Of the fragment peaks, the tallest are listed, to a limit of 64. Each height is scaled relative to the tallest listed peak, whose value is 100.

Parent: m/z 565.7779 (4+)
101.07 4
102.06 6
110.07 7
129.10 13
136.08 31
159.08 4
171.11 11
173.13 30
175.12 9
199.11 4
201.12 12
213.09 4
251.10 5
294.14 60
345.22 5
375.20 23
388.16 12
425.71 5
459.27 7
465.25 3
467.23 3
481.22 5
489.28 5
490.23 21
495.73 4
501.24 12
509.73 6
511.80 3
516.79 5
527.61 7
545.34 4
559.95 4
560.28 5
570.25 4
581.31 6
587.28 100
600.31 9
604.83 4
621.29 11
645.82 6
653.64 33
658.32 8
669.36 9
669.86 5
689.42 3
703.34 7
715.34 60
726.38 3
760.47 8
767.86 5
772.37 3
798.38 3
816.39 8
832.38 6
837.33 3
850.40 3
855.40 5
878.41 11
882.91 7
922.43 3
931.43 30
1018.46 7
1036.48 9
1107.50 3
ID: TVTPPTEEDEEDLDKVRMR
Posterior probability: 99%
PTMs: none
Precursor error: +6.0 ppm
Matched intensity: 27%
Bond coverage: 13 of 18
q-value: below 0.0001
Protein match: Aminoglycoside phosphotransferase (Amuc_0729, B2UQ31)
Protein positions: 271-289
Organism: Akkermansia muciniphila
Order taken from the database: T1-V2, L13-D14, K15-M18
Interpreted peaks: y1 = 175.12, y5 = 689.42, y5 2+ = 345.22, y7 2+ = 459.27, y8 2+ = 516.79, y9 2+ = 581.31, y10 2+ = 645.82, y11 2+ = 703.34, y12 2+ = 767.86, y13 2+ = 832.38, y14 2+ = 882.91, y15 2+ = 931.43, y15 3+ = 621.29, y16 3+ = 653.64, b2 = 201.12, y15-H2O 2+ = 922.43, a2 = 173.13, immonium E = 102.06
Likely interfering peptide: SYHLVDYTGAPDAER (3+), giving b2 = 251.10, y3 = 375.20, b3 = 388.16, y4 = 490.23, b4 = 501.24, y5 = 587.28, b5 = 600.31, y6 = 658.32, b6 = 715.34, y8 = 816.39, b7 = 878.41, b9 = 1036.48, b10 = 1107.50

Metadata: Organism of origin: Akkermansia muciniphila ATCC BAA-835. Cleaved with trypsin. Mass spectrometer: Orbitrap Exploris 480. Fragmentation method: HCD.